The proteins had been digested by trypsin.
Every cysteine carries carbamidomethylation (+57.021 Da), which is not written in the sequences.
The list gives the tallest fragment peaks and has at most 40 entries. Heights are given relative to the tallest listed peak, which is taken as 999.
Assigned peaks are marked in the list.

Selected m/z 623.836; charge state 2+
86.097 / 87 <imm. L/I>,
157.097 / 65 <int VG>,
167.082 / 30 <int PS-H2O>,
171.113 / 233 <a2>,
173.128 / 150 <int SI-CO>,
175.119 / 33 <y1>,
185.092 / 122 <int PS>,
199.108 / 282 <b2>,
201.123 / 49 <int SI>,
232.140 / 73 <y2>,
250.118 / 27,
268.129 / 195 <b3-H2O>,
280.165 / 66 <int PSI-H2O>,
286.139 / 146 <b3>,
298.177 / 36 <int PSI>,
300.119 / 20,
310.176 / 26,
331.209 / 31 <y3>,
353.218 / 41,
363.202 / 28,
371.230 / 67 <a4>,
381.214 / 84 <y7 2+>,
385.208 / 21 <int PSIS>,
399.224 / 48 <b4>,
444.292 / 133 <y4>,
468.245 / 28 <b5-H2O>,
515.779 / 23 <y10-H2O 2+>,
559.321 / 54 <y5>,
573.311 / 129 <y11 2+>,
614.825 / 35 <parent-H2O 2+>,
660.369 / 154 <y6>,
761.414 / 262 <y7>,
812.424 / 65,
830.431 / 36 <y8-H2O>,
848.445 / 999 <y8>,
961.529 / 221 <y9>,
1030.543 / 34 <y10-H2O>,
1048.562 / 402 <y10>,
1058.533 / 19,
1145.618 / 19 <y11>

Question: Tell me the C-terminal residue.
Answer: R, arginine.

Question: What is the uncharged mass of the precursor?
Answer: A neutral mass of 1245.657 Da follows from (m/z − 1.00728) × 2.

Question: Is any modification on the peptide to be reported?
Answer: No reportable modification.

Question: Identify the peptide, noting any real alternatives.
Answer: TPSISTTDLVGR
Assignment confidence: 0.99

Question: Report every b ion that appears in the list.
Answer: b2, b3 and b4.